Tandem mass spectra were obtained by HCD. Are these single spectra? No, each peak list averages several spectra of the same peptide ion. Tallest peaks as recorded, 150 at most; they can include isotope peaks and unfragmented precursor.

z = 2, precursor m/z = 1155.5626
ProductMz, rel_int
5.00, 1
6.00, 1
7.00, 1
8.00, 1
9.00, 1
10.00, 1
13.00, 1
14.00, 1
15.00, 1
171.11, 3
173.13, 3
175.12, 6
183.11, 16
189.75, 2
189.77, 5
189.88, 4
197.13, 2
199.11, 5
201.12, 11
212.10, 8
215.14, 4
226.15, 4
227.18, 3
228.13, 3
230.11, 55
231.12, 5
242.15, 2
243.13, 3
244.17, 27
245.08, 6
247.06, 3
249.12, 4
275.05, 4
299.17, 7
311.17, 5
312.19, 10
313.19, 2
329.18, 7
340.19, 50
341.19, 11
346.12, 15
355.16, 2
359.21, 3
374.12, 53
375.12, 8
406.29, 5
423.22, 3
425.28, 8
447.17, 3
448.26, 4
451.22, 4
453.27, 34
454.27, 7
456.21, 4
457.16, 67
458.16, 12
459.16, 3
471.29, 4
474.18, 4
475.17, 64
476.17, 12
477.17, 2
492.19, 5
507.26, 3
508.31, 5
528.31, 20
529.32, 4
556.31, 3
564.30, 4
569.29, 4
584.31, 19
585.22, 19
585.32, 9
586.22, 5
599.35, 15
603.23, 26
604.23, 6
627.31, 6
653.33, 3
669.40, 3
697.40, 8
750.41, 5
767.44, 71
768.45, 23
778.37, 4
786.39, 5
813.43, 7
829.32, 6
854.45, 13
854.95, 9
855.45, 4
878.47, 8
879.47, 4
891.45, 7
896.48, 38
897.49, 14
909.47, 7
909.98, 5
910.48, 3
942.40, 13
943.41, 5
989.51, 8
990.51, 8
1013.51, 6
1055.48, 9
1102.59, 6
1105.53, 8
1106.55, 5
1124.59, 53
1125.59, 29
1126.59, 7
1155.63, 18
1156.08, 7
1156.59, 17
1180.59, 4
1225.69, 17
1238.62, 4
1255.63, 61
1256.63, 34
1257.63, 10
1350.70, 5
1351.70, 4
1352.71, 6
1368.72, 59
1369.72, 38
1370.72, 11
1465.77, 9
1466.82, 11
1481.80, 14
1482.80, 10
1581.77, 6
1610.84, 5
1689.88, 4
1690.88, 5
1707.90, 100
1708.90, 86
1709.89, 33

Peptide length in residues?
21 residues.

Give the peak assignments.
{"1707.90": "y16", "1708.90": "y16 isotope", "767.44": "y8", "457.16": "b4-H2O", "475.17": "b4", "1255.63": "y12", "1368.72": "y13", "230.11": "int TQ", "1124.59": "y11", "374.12": "b3", "340.19": "int PEI", "896.48": "y9", "1369.72": "y13 isotope", "1256.63": "y12 isotope", "453.27": "int PEIL", "1709.89": "y16 2nd isotope", "1125.59": "y11 isotope", "244.17": "y2", "603.23": "b5", "768.45": "y8 isotope", "528.31": "y5", "585.22": "b5-H2O", "584.31": "int PEILM", "183.11": "int VT-H2O", "599.35": "y6", "346.12": "a3", "897.49": "y9 isotope", "1481.80": "y14", "942.40": "b8", "854.45": "y16(2+)", "476.17": "b4 isotope", "458.16": "b4-H2O isotope", "1370.72": "y13 2nd isotope", "341.19": "y3-NH3", "201.12": "int VT", "1257.63": "y12 2nd isotope", "1482.80": "y14 isotope", "1055.48": "b9", "854.95": "y16(2+) isotope", "585.32": "int PEILM isotope", "697.40": "int PEILML", "212.10": "int NP", "878.47": "y9-H2O", "375.12": "b3 isotope", "329.18": "int VTQ", "1126.59": "y11 2nd isotope", "909.47": "y17-H2O(2+)", "454.27": "int PEIL isotope", "604.23": "b5 isotope", "245.08": "int DE", "829.32": "b7", "909.98": "y17-H2O(2+) isotope", "943.41": "b8 isotope", "1350.70": "y13-H2O", "311.17": "int VTQ-H2O", "231.12": "int MV", "586.22": "b5-H2O isotope", "1610.84": "y15", "750.41": "y8-NH3", "1690.88": "y16-NH3", "471.29": "y4", "529.32": "y5 isotope", "215.14": "int EI-CO", "275.05": "b2", "456.21": "int TQPE", "879.47": "y9-H2O isotope", "1689.88": "y16-H2O", "855.45": "y16(2+) 2nd isotope", "226.15": "y2-H2O", "1351.70": "y13-H2O isotope", "173.13": "int VT-CO", "910.48": "y17-H2O(2+) 2nd isotope", "447.17": "a4", "227.18": "int IL", "247.06": "a2", "243.13": "int EI", "171.11": "int GL", "228.13": "int LN", "459.16": "b4-H2O 2nd isotope", "313.19": "int AAGL", "355.16": "int QPE", "477.17": "b4 2nd isotope", "242.15": "int AGL"}

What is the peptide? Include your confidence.
C(pyrocam)MVTQPEILMLDEPAAGLNPK
Match probability: 0.99

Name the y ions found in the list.
y2, y4, y5, y6, y8, y9, y11, y12, y13, y14, y15 and y16.